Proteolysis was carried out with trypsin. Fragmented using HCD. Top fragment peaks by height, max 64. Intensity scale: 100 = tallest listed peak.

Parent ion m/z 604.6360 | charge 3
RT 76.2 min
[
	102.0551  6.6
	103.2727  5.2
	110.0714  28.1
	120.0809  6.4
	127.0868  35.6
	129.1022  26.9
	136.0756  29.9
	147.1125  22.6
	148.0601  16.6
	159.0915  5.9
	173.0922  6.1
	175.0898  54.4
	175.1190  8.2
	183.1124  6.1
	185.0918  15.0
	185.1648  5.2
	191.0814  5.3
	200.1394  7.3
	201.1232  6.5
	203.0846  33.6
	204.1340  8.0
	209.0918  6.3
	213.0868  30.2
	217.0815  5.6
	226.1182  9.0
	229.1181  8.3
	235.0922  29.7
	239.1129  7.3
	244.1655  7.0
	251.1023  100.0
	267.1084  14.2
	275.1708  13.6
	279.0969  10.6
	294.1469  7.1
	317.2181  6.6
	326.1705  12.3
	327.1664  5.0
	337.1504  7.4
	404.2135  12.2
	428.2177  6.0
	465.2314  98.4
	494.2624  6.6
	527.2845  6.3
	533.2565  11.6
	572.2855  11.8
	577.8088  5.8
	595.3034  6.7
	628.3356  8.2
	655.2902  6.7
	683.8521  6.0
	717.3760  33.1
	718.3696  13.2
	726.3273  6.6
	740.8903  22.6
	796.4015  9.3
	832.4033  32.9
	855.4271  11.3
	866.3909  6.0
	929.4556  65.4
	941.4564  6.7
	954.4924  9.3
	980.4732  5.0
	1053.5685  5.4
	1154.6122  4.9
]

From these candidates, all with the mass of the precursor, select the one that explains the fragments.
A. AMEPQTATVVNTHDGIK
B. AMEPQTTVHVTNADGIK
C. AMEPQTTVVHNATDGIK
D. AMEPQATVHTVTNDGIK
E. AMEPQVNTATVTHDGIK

It is C, AMEPQTTVVHNATDGIK.

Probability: 0.99
Assigned peaks: [(175.0898, "a2"), (203.0846, "b2"), (110.0714, "H immonium"), (129.1022, "y1-H2O"), (147.1125, "y1"), (740.8903, "y14++"), (718.3696, "y7"), (855.4271, "y8"), (796.4015, "y15-H2O++"), (954.4924, "y9"), (628.3356, "y12++"), (494.2624, "y14+++"), (317.2181, "y3"), (102.0551, "E immonium"), (527.2845, "y10++"), (428.2177, "y8++"), (683.8521, "y13-NH3++"), (577.8088, "y11++"), (1053.5685, "y10"), (327.1664, "PQT internal"), (1154.6122, "y11")]